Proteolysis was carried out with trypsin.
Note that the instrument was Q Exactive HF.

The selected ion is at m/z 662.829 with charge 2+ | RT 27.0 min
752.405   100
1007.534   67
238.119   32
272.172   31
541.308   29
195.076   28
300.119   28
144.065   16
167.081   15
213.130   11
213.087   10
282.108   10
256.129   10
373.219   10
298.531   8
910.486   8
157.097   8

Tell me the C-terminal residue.
Arginine, i.e. R.

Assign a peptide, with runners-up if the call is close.
[Acetyl]-TSSPSAPNPATPR, 0.99

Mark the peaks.
| m/z | ion |
|---|---|
| 144.065 | b1 |
| 213.087 | b2-H2O |
| 238.119 | int PSA-H2O |
| 256.129 | int PSA |
| 272.172 | y2 |
| 300.119 | b3-H2O |
| 373.219 | y3 |
| 541.308 | y5 |
| 752.405 | y7 |
| 910.486 | y9 |
| 1007.534 | y10 |

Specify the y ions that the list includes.
y2, y3, y5, y7, y9 and y10.

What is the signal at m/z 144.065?
m/z: 144.065 | Ion: b1 | Description: the first residue (T), charge 1+

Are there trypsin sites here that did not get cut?
None present.

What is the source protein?
UPF0182 protein F6W70_05645 (F6W70_05645, A0AAD3ZZE3, Microbacterium maritypicum), residues 2 to 14; the same sequence is also encoded elsewhere (other genes: 2).